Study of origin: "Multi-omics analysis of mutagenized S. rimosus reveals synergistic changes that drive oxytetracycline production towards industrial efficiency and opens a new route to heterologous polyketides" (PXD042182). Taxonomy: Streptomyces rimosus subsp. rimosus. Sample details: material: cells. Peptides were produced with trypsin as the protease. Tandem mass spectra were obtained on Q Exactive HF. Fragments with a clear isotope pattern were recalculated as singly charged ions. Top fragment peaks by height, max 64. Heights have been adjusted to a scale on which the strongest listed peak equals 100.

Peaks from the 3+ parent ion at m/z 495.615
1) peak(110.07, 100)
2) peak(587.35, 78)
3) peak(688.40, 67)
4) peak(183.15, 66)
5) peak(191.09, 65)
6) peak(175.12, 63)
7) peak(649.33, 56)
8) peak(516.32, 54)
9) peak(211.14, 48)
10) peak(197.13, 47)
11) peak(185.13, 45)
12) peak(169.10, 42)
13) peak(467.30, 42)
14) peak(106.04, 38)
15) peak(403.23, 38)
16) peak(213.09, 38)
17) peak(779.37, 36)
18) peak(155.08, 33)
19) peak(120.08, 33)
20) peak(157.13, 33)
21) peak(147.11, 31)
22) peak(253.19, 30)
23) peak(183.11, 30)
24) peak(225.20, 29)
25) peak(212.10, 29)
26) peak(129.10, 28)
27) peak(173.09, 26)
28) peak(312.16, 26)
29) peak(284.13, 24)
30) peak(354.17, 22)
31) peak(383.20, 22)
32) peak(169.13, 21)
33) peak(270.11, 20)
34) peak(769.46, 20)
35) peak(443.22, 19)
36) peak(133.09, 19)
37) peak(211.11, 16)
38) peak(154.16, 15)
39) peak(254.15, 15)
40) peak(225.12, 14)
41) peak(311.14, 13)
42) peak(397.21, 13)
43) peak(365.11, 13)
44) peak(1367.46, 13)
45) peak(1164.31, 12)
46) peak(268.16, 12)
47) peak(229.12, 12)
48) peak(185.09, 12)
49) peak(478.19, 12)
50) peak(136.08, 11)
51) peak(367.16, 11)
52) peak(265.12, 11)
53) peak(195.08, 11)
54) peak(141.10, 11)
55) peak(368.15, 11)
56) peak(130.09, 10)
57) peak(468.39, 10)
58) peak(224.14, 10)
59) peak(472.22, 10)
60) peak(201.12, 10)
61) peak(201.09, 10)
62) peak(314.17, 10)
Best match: LAEELAAVTALLDR, firm
Mods: none
Chemical formula: C65H113N17O22
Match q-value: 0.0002
Protein match: ATP synthase subunit delta (atpH, A0ABY3YYH3)
Taxon: Streptomyces rimosus
Neutral mass: 1483.823 Da
Order taken from the database: L1-A2, L5-V8, L12-D13
Fragment ions:
175.12  y1
403.23  y3
516.32  y4
587.35  y5
688.40  y6
185.13  b2
314.17  b3
443.22  b4
769.46  y7-H2O
157.13  a2